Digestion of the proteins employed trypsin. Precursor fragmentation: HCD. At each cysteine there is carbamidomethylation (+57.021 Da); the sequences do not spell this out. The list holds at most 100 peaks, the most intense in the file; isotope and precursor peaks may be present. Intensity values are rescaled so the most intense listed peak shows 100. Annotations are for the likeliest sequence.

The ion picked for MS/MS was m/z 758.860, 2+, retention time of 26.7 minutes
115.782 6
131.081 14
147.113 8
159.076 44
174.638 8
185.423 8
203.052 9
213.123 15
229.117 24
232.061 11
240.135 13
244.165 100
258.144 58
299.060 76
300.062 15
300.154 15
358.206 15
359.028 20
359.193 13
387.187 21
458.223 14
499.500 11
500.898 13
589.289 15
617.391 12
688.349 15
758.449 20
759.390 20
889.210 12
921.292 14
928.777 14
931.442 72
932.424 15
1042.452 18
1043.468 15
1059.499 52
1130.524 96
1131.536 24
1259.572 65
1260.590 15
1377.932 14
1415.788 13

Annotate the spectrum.
y(1)+ +K at 147.113 | y(2)+ +P at 244.165 | y(3)+ +N[+0.9840] at 359.193 | y(5)+ +TE at 589.289 | y(6)+ +V at 688.349 | y(8)+ +NE at 931.442 | y(9)+ +Q at 1059.499 | y(10)+ +A at 1130.524 | y(11)+ +E at 1259.572 | b(2)+ +SA at 159.076 | b(3)+ +V at 258.144 | b(4)+ +E at 387.187 | b(5)+ +A at 458.223 | b(3)-H2O+ at 240.135 | a(2)+ at 131.081 | internal VE at 229.117 | internal AVE at 300.154 | y(10)+ 13C at 1131.536

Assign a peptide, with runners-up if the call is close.
  SAVEAQNEVTEN[+0.9840]PK, firm

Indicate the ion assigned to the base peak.
That peak, m/z 244.165, is y(2)+: the last 2 residues (PK), charge 1+.

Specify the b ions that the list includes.
b2, b3, b4 and b5.

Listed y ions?
y1, y2, y3, y5, y6, y8, y9, y10 and y11.

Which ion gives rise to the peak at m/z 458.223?
The peak at m/z 458.223 is the ion b(5)+, which here means the first 5 residues (SAVEA), charge 1+.